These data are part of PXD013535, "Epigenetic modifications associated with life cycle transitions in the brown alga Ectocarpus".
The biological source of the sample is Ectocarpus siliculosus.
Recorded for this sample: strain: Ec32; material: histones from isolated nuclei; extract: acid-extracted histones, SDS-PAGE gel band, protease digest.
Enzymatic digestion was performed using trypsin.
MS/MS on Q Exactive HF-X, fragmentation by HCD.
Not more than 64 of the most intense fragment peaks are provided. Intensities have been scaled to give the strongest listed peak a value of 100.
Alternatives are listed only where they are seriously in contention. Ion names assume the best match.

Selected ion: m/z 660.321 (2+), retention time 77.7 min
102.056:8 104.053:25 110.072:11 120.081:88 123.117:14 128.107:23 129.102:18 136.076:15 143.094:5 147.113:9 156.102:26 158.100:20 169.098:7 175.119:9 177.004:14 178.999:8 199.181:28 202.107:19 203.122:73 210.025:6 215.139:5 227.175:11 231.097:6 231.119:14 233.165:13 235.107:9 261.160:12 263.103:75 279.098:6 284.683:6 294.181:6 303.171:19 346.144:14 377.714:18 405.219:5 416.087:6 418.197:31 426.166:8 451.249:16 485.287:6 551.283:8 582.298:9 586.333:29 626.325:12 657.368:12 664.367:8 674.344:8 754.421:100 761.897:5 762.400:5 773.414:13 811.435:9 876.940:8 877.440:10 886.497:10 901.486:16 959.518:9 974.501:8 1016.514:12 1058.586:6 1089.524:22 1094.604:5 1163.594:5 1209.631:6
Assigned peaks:
y1	147.11
y2	294.18
y4	551.28
y5	664.37
y6	811.44
y7	974.50
y8	1089.52
b2	231.12
b3	346.14
y1-H2O	129.10
a2	203.12
int(DYF)	426.17
imm E	102.06
imm M	104.05
imm F	120.08
imm Y	136.08
Best candidate: MVDYFLQEFK [0.99]
Matched intensity: 32%
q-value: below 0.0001
Source protein: Molecular chaperones HSP70/HSC70, HSP70 superfamily (HSP, D8LI58)
Location: 287-296
Species: Ectocarpus siliculosus
Neutral mass: 1318.627 Da